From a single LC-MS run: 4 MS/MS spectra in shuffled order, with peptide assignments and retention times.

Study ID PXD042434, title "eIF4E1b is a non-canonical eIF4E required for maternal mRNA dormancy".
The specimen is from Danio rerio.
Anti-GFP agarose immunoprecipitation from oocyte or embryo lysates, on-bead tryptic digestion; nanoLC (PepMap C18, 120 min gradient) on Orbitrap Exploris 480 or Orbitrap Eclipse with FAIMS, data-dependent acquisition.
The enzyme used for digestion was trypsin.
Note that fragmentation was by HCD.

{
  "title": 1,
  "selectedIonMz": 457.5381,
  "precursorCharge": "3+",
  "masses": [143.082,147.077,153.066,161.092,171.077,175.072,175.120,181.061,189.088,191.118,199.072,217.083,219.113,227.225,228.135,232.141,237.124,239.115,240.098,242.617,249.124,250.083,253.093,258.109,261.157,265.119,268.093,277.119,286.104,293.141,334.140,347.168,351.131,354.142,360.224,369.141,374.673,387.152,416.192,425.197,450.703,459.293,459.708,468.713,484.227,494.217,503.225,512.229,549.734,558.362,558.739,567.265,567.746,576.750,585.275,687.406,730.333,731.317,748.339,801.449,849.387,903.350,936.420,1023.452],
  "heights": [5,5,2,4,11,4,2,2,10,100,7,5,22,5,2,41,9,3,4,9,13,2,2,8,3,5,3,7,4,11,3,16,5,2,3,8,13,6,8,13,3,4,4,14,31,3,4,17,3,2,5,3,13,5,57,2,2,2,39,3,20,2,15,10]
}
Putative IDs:
1. AFESSTYTHDGR: 99%
Peak identities: 175.120 -> y1, 232.141 -> y2, 347.168 -> y3, 484.227 -> y4, 242.617 -> y4(2+), 585.275 -> y5, 293.141 -> y5(2+), 748.339 -> y6, 374.673 -> y6(2+), 849.387 -> y7, 425.197 -> y7(2+), 936.420 -> y8, 468.713 -> y8(2+), 1023.452 -> y9, 512.229 -> y9(2+), 576.750 -> y10(2+), 219.113 -> b2, 567.265 -> y5-H2O, 730.333 -> y6-H2O, 731.317 -> y6-NH3, 416.192 -> y7-H2O(2+), 459.708 -> y8-H2O(2+), 503.225 -> y9-H2O(2+), 567.746 -> y10-H2O(2+), 191.118 -> a2, 147.077 -> int(SS-CO), 161.092 -> int(ST-CO), 171.077 -> int(ST-H2O), 175.072 -> int(SS), 189.088 -> int(ST), 199.072 -> int(ES-H2O), 217.083 -> int(ES), 237.124 -> int(TY-CO), 239.115 -> int(TH), 249.124 -> int(FE-CO), 253.093 -> int(HD), 265.119 -> int(TY), 277.119 -> int(FE), 354.142 -> int(THD)
Retention time: 28.2 min

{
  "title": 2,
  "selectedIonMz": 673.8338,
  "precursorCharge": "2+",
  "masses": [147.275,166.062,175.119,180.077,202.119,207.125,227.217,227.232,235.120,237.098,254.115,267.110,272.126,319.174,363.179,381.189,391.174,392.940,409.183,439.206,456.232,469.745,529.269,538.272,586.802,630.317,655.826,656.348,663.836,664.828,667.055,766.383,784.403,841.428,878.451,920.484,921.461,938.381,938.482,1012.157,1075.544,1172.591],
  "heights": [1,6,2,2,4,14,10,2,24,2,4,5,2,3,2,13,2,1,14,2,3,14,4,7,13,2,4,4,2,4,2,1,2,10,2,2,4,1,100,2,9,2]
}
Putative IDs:
1. SSPHPGQSIHGSR: 99%
Peak identities: 175.119 -> y1, 319.174 -> y3, 456.232 -> y4, 656.348 -> y6, 784.403 -> y7, 841.428 -> y8, 938.482 -> y9, 469.745 -> y9(2+), 1075.544 -> y10, 538.272 -> y10(2+), 1172.591 -> y11, 586.802 -> y11(2+), 630.317 -> y12(2+), 272.126 -> b3, 409.183 -> b4, 439.206 -> y4-NH3, 921.461 -> y9-NH3, 529.269 -> y10-H2O(2+), 254.115 -> b3-H2O, 391.174 -> b4-H2O, 381.189 -> a4, 664.828 -> precursor-H2O(2+), 207.125 -> int(PH-CO), 235.120 -> int(PH)
Retention time: 10.3 min

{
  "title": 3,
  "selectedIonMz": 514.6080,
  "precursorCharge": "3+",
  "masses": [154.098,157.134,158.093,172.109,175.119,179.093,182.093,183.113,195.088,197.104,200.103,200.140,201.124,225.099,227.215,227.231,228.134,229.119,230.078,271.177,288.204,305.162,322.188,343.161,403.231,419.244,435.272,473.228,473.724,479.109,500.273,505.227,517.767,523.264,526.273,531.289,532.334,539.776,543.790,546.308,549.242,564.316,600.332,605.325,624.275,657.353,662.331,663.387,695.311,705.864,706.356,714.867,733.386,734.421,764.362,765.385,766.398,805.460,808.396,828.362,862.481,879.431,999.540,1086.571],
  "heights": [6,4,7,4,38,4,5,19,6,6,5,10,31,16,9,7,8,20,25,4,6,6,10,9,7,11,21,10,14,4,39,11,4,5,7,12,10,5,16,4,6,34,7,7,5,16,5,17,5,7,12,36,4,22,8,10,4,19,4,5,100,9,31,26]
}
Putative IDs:
1. LDNLSHGAAVELFR: 99%
Peak identities: 175.119 -> y1, 322.188 -> y2, 435.272 -> y3, 564.316 -> y4, 663.387 -> y5, 734.421 -> y6, 805.460 -> y7, 403.231 -> y7(2+), 862.481 -> y8, 999.540 -> y9, 500.273 -> y9(2+), 1086.571 -> y10, 543.790 -> y10(2+), 600.332 -> y11(2+), 657.353 -> y12(2+), 714.867 -> y13(2+), 229.119 -> b2, 343.161 -> b3, 808.396 -> b8, 879.431 -> b9, 158.093 -> y1-NH3, 305.162 -> y2-NH3, 546.308 -> y4-H2O, 705.864 -> y13-H2O(2+), 706.356 -> y13-NH3(2+), 662.331 -> b6-H2O, 201.124 -> a2, 195.088 -> int(HG), 197.104 -> int(SH-CO), 200.103 -> int(GAA), 200.140 -> int(NL-CO), 225.099 -> int(SH), 228.134 -> int(NL), 230.078 -> int(DN)
Retention time: 69.4 min

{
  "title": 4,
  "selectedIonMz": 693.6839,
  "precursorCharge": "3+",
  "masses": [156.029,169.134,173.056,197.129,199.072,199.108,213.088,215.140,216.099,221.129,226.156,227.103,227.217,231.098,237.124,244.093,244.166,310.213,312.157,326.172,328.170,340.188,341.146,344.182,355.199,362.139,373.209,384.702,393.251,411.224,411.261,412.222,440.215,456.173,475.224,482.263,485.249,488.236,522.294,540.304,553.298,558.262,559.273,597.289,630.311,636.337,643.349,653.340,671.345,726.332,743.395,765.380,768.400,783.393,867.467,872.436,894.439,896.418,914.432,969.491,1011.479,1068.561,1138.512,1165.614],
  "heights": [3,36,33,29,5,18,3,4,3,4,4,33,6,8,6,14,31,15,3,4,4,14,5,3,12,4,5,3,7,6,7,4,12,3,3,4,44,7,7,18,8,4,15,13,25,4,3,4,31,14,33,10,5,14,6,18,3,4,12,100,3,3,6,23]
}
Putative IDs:
1. DGAPVITEMPVPELAADEPK: 99%
Peak identities: 244.166 -> y2, 373.209 -> y3, 488.236 -> y4, 559.273 -> y5, 630.311 -> y6, 743.395 -> y7, 872.436 -> y8, 969.491 -> y9, 485.249 -> y9(2+), 1068.561 -> y10, 1165.614 -> y11, 173.056 -> b2, 244.093 -> b3, 341.146 -> b4, 440.215 -> b5, 553.298 -> b6, 783.393 -> b8, 914.432 -> b9, 1011.479 -> b10, 226.156 -> y2-H2O, 355.199 -> y3-H2O, 636.337 -> b7-H2O, 765.380 -> b8-H2O, 896.418 -> b9-H2O, 216.099 -> a3, 412.222 -> a5, 169.134 -> int(PV-CO), 197.129 -> int(PV), 199.108 -> int(PE-CO), 213.088 -> int(TE-H2O), 215.140 -> int(IT), 227.103 -> int(PE), 231.098 -> int(TE), 310.213 -> int(PVI), 326.172 -> int(VPE), 328.170 -> int(MPV), 340.188 -> int(PEL), 344.182 -> int(ITE), 362.139 -> int(TEM), 411.224 -> int(PELA), 411.261 -> int(PVIT), 475.224 -> int(ITEM), 482.263 -> int(PELAA), 540.304 -> int(PVITE), 597.289 -> int(PELAAD), 671.345 -> int(PVITEM)
Retention time: 100.1 min